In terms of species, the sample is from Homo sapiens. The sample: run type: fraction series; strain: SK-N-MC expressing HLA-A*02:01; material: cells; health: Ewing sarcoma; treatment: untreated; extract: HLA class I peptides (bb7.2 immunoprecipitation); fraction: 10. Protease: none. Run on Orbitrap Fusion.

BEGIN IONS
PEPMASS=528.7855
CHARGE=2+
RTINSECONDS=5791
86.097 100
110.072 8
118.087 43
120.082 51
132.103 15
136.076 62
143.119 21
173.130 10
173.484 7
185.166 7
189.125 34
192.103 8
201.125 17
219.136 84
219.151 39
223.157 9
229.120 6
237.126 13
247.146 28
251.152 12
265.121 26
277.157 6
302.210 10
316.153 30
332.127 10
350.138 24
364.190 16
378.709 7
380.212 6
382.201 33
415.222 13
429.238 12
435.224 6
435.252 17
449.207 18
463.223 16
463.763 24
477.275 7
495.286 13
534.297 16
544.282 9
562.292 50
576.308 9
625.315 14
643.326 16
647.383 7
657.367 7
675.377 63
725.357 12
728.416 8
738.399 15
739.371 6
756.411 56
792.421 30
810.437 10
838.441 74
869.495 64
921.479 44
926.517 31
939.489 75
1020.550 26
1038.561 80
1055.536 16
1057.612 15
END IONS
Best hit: VFSDIIYTV, probability 99%
Chemical formula: C51H77N9O15
Backbone bonds with an ion: 6 of 8
From protein: THO complex subunit 2 (THOC2, Q8NI27)
Location: 1020-1028
Taxon: Homo sapiens
Stretches of unproven order: V1-F2, S3-D4
Fragment ions: Imm-L/I at 86.097 | y2 at 219.136 | b8 at 939.489 | b7 at 838.441 | b6 at 675.377 | Imm-Y at 136.076 | Imm-F at 120.082 | b5 at 562.292 | b8-H2O at 921.479 | y1 at 118.087 | a2 at 219.151 | y3 at 382.201 | y7-H2O at 792.421 | internal SDI at 316.153 | b2 at 247.146 | internal YT at 265.121 | internal FSD at 350.138 | b4 at 449.207 | y2-H2O at 201.125 | internal FSDI at 463.223 | a5 at 534.297 | y3-H2O at 364.190 | y4 at 495.286 | internal YT-CO at 237.126 | internal SDII at 429.238 | y7 at 810.437 | internal FSD-H2O at 332.127 | b5-H2O at 544.282 | a6 at 647.383 | y4-H2O at 477.275 | b6-H2O at 657.367 | internal IY at 277.157 | internal DI at 229.120